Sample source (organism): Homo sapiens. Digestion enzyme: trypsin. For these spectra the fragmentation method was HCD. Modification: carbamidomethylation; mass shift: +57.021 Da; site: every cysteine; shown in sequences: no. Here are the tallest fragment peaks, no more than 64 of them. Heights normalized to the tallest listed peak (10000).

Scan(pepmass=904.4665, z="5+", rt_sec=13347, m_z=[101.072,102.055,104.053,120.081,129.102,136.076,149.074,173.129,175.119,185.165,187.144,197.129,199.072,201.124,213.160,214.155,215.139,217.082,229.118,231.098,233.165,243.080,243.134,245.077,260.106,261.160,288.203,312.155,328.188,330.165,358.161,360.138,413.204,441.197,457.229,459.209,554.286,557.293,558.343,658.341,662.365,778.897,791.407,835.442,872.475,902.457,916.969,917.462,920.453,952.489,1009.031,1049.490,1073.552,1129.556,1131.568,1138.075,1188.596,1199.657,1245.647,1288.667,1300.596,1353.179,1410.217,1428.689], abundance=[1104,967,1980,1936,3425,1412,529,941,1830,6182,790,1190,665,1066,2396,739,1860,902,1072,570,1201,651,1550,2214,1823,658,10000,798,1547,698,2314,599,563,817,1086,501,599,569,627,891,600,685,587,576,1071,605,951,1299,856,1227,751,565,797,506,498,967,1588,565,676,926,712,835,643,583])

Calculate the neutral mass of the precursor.
4517.296 Da [(m/z − 1.00728) × 5].

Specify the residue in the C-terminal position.
R = arginine.

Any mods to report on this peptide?
No, nothing to report.

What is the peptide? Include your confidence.
VLDELTLTKADLEMQIESLTEELAYLKKNHEEEMKDLR (99%)

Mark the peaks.
immonium Q 101.072; immonium E 102.055; immonium M 104.053; immonium Y 136.076; internal SL-CO 173.129; y1 175.119; a2 185.165; internal LT-CO 187.144; internal LT-H2O 197.129; internal ES-H2O 199.072; internal SL 201.124; b2 213.160; internal LT 215.139; internal ES 217.082; internal LD 229.118; internal TE 231.098; internal EL 243.134; internal DE 245.077; internal MQ 260.106; y2 288.203; internal IES-H2O 312.155; b3 328.188; internal IES 330.165; internal LDE 358.161; internal TEE 360.138; b4 457.229; internal DELT 459.209; y13(3+) 557.293; y5 662.365; y12(2+) 778.897; y6 791.407; y13(2+) 835.442; y22(3+) 902.457; y14(2+) 916.969; y7 920.453; y15(2+) 952.489; y16(2+) 1009.031; y8 1049.490; y17(2+) 1073.552; y18-NH3(2+) 1129.556; y18(2+) 1138.075; y19(2+) 1188.596; b11 1199.657; y21(2+) 1288.667; y10 1300.596; y22(2+) 1353.179; y11 1428.689

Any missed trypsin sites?
n = 4; after K9, K27, K28 and K35.

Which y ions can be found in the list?
y1, y2, y5, y6, y7, y8, y10, y11, y12, y13, y14, y15, y16, y17, y18, y19, y21 and y22.

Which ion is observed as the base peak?
The m/z 288.203 peak is y2, meaning the last 2 residues (LR), charge 1+.

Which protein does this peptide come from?
Keratin, type I cytoskeletal 10 (KRT10, P13645), residues 258 to 295.